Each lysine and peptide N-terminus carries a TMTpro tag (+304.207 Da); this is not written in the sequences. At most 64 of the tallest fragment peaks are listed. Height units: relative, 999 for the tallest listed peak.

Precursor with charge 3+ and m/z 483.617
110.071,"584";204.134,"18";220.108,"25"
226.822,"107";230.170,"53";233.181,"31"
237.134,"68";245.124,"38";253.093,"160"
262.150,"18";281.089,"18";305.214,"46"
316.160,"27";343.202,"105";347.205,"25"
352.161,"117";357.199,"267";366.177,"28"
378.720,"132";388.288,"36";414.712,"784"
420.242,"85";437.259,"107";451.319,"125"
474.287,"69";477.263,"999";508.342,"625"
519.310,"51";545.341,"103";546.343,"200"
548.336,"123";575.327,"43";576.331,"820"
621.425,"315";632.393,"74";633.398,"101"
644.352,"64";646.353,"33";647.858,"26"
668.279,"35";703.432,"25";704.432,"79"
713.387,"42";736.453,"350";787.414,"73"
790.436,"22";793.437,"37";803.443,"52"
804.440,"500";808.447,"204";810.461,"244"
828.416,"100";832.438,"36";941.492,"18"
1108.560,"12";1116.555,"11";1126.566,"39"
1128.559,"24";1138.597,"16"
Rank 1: GDVHDIGK
Reliability: 0.99
Close rivals: nothing close
Calculated monoisotopic mass: 1447.8280 Da | Explained intensity: 66% | Backbone bonds with an ion: 6 of 7 | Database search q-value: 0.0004
Assignments: immonium H at 110.071, internal VH at 237.134, internal HD at 253.093, whole tag at 305.214, internal DVH at 352.161, b4^2 at 357.199, internal HDI at 366.177, b5^2 at 414.712, y5^2 at 437.259, y1 at 451.319, b2 at 477.263, y2 at 508.342, a3 at 548.336, b3 at 576.331, y3 at 621.425, b4 at 713.387, y4 at 736.453, b5 at 828.416

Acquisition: Protein digestion was performed with trypsin. The instrument in this experiment was Orbitrap Fusion Lumos.